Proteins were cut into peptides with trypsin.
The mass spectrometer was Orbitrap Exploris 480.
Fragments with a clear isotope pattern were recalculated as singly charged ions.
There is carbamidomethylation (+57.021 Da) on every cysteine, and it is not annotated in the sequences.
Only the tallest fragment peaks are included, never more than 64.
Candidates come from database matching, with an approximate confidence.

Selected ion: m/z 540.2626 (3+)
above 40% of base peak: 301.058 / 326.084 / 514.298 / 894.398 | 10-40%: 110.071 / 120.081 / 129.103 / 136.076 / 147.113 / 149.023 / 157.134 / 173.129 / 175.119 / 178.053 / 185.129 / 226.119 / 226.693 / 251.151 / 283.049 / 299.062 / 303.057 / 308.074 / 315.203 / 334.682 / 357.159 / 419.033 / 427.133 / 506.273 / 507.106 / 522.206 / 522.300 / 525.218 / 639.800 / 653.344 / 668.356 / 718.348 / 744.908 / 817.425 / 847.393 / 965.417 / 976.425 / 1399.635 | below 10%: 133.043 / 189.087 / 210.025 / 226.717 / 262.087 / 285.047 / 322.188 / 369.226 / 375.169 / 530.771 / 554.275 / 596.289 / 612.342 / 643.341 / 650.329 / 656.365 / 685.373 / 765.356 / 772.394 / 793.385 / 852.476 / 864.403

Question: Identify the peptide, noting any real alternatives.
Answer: ALHPSPDEEEPIER (prob. 0.99)

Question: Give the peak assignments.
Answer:
ion	m/z
imm(H)	110.071
a2	157.134
y1	175.119
b2	185.129
b3	322.188
b5	506.273
y4	514.298
y5	643.341
b7	718.348
y13-H2O 2+	765.356
y6	772.394
b8	847.393
b9	976.425

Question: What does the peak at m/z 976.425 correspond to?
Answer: The ion b9 gives the peak at m/z 976.425; it corresponds to the first 9 residues (ALHPSPDEE), charge 1+.

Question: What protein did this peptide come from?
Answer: Dedicator of cytokinesis protein 7 (DOCK7, Q96N67), residues 237 to 250.

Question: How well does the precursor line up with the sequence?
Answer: Theoretical m/z = 540.2618, thus error = +1.5 ppm.

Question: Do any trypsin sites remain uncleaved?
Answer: Zero.